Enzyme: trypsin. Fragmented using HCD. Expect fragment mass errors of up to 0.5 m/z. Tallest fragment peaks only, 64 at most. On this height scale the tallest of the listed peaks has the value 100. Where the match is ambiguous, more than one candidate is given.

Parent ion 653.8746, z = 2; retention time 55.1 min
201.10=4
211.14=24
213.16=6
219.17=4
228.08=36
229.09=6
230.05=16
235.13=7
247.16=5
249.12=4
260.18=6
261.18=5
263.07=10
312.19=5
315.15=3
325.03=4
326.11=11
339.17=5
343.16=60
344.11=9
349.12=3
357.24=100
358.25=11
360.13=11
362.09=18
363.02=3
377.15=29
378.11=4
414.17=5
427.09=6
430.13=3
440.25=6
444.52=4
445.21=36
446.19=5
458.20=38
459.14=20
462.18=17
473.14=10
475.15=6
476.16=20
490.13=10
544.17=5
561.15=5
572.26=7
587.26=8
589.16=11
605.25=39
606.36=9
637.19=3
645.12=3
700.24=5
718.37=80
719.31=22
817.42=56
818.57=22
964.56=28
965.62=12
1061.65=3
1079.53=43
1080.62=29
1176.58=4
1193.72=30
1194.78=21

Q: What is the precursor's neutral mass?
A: The neutral mass is 1305.735 Da, from (m/z − 1.00728) × 2.

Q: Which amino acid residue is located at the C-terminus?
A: The residue is lysine (K).

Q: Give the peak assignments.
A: 260.18 = y2; 357.24 = y3; 458.20 = y4; 605.25 = y5; 718.37 = y6; 360.13 = y6^2; 817.42 = y7; 964.56 = y8; 1079.53 = y9; 1193.72 = y10; 228.08 = b2; 343.16 = b3; 490.13 = b4; 589.16 = b5; 339.17 = y3-18; 440.25 = y4-18; 587.26 = y5-18; 1061.65 = y9-18; 1176.58 = y10-17; 211.14 = b2-17; 325.03 = b3-18; 326.11 = b3-17; 473.14 = b4-17; 572.26 = b5-17; 315.15 = a3; 462.18 = a4; 561.15 = a5; 358.25 = y3 iso1; 606.36 = y5 iso1; 719.31 = y6 iso1; 818.57 = y7 iso1; 965.62 = y8 iso1; 1080.62 = y9 iso1; 1194.78 = y10 iso1

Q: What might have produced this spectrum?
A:
  INDFVIFTPIK (confidence 99%)